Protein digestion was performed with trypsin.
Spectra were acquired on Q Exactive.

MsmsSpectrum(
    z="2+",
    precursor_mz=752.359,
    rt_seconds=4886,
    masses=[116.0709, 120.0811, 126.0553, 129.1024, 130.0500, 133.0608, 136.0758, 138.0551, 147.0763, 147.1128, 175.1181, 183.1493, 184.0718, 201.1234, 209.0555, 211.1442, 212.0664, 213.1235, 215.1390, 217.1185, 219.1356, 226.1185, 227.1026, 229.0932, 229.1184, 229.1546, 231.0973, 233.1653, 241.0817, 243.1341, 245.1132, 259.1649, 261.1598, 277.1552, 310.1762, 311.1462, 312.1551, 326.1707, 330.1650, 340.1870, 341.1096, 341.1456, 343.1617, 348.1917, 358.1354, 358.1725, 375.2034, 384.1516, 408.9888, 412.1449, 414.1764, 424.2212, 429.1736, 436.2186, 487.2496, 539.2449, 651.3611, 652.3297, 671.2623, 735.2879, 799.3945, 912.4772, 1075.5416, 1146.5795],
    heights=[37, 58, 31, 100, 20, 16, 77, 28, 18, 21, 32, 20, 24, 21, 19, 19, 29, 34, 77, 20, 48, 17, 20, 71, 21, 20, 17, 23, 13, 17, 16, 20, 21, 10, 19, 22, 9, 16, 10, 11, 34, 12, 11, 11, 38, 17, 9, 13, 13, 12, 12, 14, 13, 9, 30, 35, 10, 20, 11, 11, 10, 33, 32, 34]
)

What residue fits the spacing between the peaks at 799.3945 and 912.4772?
Here the gap is 113.0827, a match for leucine or isoleucine (L/I) with its residue mass of 113.0841.

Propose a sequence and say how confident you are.
NNEAYLFINDKY
Conf.: 0.99

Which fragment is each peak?
136.0758: imm. Y | 229.0932: b2 | 120.0811: imm. F | 358.1354: b3 | 539.2449: y4 | 341.1096: b3-NH3 | 1146.5795: y9 | 912.4772: y7 | 1075.5416: y8 | 212.0664: b2-NH3 | 652.3297: y5 | 310.1762: y2 | 358.1725: int NDK | 424.2212: int YLF | 429.1736: b4 | 412.1449: b4-NH3 | 343.1617: int IND | 348.1917: int AYL | 799.3945: y6 | 375.2034: int FIN

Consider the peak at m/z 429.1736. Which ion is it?
Ion b4 is the peak at m/z 429.1736: the first 4 residues (NNEA), charge 1+.

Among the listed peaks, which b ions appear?
b2, b3 and b4.

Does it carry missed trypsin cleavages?
The count is 1, after K11.